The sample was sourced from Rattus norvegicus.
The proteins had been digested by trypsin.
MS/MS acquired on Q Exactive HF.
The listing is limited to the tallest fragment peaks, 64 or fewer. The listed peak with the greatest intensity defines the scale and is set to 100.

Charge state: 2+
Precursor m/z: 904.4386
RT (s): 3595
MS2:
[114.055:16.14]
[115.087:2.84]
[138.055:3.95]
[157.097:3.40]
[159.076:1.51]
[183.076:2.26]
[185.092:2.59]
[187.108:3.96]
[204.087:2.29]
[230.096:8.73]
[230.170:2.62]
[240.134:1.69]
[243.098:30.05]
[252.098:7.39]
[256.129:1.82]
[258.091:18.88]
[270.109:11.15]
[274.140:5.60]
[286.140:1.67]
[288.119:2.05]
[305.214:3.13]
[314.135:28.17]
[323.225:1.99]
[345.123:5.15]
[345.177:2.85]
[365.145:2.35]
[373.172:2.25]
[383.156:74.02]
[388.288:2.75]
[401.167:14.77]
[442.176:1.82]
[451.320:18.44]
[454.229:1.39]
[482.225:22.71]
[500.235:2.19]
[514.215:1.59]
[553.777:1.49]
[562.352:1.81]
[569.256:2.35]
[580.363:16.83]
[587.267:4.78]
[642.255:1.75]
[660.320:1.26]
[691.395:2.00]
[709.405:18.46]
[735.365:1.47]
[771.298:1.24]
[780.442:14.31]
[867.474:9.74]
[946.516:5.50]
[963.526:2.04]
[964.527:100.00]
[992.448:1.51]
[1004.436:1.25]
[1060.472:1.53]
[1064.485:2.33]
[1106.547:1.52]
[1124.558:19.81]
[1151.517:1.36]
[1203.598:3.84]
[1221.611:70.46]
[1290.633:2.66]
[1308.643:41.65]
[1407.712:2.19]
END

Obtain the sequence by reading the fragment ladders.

For precursor m/z 904.4386 and charge 2+: neutral mass 1806.863 Da.

y ladder, starting at 19.018 for water plus a proton, read from the C-terminus:
y1 451.320: +432.302 = K(+304.21)
y2 580.363: +129.043 = E
y3 709.405: +129.042 = E
y4 780.442: +71.037 = A
y5 867.474: +87.032 = S
y6 964.527: +97.053 = P
y7 1124.558: +160.031 = C(+57.02)
y8 1221.611: +97.053 = P
y9 1308.643: +87.032 = S
y10 1407.712: +99.069 = V
Going from the last y ion to the whole peptide (MH+): 400.16 = residues left unassigned

b series, read from the N-terminus, beginning at a proton (1.007):
b1 114.055: +113.048 = A with the terminal +42.01
b2 243.098: +129.043 = E
b3 314.135: +71.037 = A
b4 401.167: +87.032 = S
b5 500.235: +99.068 = V
b6 587.267: +87.032 = S

Answer: the peptide is [Acetyl]-AEASVSPC[Carbamidomethyl]PSAEEK[TMTpro], with calculated mass 1806.863 Da.

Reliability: firm
Fragment assignments: 964.527 = y6, 383.156 = b4-H2O, 1221.611 = y8, 1308.643 = y9, 243.098 = b2, 314.135 = b3, 482.225 = b5-H2O, 1124.558 = y7, 258.091 = int PC[Carbamidomethyl], 709.405 = y3, 451.320 = y1, 580.363 = y2, 114.055 = b1, 401.167 = b4, 780.442 = y4, 270.109 = int EAS-H2O, 867.474 = y5, 230.096 = int PC[Carbamidomethyl]-CO, 274.140 = int SVS, 946.516 = y6-H2O, 345.123 = int SPC[Carbamidomethyl], 587.267 = b6, 187.108 = int SV, 1203.598 = y8-H2O, 157.097 = int SP-CO, 305.214 = whole tag, 345.177 = int ASVS, 1290.633 = y9-H2O, 185.092 = int SP, 569.256 = b6-H2O, 373.172 = a4, 1407.712 = y10, 500.235 = b5, 288.119 = int EAS, 691.395 = y3-H2O, 256.129 = int PSA, 442.176 = int SPC[Carbamidomethyl]P, 562.352 = y2-H2O, 642.255 = int PC[Carbamidomethyl]PSAE, 286.140 = a3, 514.215 = int PSAEE, 1106.547 = y7-H2O, 159.076 = int AS, 553.777 = y7-H2O++